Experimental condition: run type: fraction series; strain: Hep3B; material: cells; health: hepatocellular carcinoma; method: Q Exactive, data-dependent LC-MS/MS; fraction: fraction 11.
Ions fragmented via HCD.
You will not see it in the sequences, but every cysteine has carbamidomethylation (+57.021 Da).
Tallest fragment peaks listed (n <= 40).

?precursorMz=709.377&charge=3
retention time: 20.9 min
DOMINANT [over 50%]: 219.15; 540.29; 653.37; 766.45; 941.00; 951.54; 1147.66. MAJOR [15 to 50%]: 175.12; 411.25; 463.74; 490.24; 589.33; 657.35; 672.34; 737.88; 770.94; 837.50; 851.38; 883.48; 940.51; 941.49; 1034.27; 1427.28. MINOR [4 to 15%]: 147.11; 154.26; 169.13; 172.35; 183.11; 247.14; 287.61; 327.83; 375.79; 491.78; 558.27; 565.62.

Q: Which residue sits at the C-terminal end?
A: R = arginine.

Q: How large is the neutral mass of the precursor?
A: Result 2125.109 Da; calc: (m/z − 1.00728) × 3.

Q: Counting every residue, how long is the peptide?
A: Number of residues: 18.

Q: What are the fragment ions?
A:
* 175.12 = y1
* 219.15 = a2
* 247.14 = b2
* 411.25 = y3
* 490.24 = b8^2
* 540.29 = y4
* 653.37 = y5
* 672.34 = b12-NH3^2
* 766.45 = y6
* 770.94 = y13^2
* 837.50 = y7
* 851.38 = b7
* 940.51 = y16^2
* 941.00 = y16^2 M+1
* 951.54 = y8
* 1147.66 = y10

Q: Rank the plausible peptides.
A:
* FVDSHHQKPVNAIIEHVR (99%)

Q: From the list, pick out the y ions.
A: y1, y3, y4, y5, y6, y7, y8, y10, y13 and y16.

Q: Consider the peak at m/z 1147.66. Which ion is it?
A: The peak at m/z 1147.66 is the ion y10, which here means the last 10 residues (PVNAIIEHVR), charge 1+.